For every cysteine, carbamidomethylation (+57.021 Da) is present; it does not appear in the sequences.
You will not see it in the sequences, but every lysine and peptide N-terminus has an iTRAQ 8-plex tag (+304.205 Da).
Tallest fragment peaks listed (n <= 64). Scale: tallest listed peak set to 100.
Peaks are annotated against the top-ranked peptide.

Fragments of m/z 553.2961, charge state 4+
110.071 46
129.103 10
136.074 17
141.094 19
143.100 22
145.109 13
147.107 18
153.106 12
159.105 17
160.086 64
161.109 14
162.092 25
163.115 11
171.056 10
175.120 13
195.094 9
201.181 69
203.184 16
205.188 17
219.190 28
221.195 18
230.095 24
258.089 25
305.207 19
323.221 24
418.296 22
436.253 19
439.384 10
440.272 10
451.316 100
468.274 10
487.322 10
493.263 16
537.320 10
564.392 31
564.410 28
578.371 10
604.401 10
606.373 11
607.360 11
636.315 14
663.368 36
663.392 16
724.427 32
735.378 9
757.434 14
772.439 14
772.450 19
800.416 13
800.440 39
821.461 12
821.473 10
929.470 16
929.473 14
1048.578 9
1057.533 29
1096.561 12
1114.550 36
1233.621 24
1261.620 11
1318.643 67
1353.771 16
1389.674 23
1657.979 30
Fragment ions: y1 +K at 451.316, y2 +L at 564.410, y3 +C at 724.427, y4 +P at 821.473, b1 +M at 436.253, b2 +G at 493.263, b4 +LG at 663.368, b5 +H at 800.440, b6 +E at 929.473, b7 +Q at 1057.533, b8 +G at 1114.550, b9 +F at 1261.620, b10 +G at 1318.643, b11 +A at 1389.674, b8-H2O at 1096.561, a3 at 578.371, a5 at 772.439, a9 at 1233.621, H immonium at 110.071
Potential peptides:
  MGLGHEQGFGAPCLK 99%
Formula: C83[13C]14H156N26[15N]2O26S2 | Calculated mass: 2209.1597 Da | Mass error: -2.0 ppm | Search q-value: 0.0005 | Protein: Testin (Tes, Q921W7) | Species: Mus musculus

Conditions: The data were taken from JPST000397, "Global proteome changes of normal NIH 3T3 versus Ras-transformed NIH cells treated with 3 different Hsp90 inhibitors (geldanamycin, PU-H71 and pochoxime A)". The biological material was derived from Mus musculus. Recorded for this sample: material: cultured fibroblast cells; time: 24 h treatment; medium: DMEM with 10% fetal bovine serum; mixed in run: normal NIH-3T3 and Ras-transformed NIH-3T3 cells treated with vehicle (DMSO), geldanamycin, PU-H71 or pochoxime A. The proteins had been digested by trypsin. Mass spectrometer: TripleTOF 5600.